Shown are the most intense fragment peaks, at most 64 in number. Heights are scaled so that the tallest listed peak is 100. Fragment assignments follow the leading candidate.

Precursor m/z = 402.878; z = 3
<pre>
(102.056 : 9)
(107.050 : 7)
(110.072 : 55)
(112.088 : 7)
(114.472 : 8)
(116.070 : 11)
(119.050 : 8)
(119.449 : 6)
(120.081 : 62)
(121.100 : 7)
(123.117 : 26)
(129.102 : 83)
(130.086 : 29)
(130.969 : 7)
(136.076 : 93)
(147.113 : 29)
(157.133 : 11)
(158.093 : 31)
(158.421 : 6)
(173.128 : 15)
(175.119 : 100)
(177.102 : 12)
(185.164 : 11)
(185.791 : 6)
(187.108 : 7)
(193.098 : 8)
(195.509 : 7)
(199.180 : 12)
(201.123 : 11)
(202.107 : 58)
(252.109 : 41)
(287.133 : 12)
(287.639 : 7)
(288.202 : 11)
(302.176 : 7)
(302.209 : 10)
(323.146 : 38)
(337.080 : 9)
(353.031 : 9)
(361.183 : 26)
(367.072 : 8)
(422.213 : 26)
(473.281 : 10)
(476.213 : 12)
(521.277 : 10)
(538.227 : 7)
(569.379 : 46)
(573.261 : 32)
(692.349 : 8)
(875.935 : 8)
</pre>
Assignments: 175.119 [y1]; 361.183 [y3]; 476.213 [y4]; 573.261 [y5]; 287.133 [y5²⁺]; 252.109 [b2]; 323.146 [b3]; 422.213 [b4]; 521.277 [b5]; 158.093 [y1-NH3]; 110.072 [immonium H]; 112.088 [immonium R-NH3]
Candidate: NHAVVLPDADR
ID confidence: very high, 99%
Mods: none | Molecular formula: C51H83N17O17 | Matched intensity: 36% | Protein match: methylmalonate-semialdehyde dehydrogenase (CoA acylating) (PTTT1_LOCUS16600, A0A8J9S4K0) | Precursor neutral mass: 1205.612 Da | Order not fixed by the main ion series: N1-H2, A9-D10

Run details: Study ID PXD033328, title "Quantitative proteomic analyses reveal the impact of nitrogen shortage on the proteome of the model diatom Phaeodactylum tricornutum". The biological material was derived from Phaeodactylum tricornutum. Sample details: strain: Pt1 CCMP2561; material: cells; time: 7 days. The peptides come from proteins digested with trypsin. For these measurements the instrument was Q Exactive HF and fragmentation was done by HCD.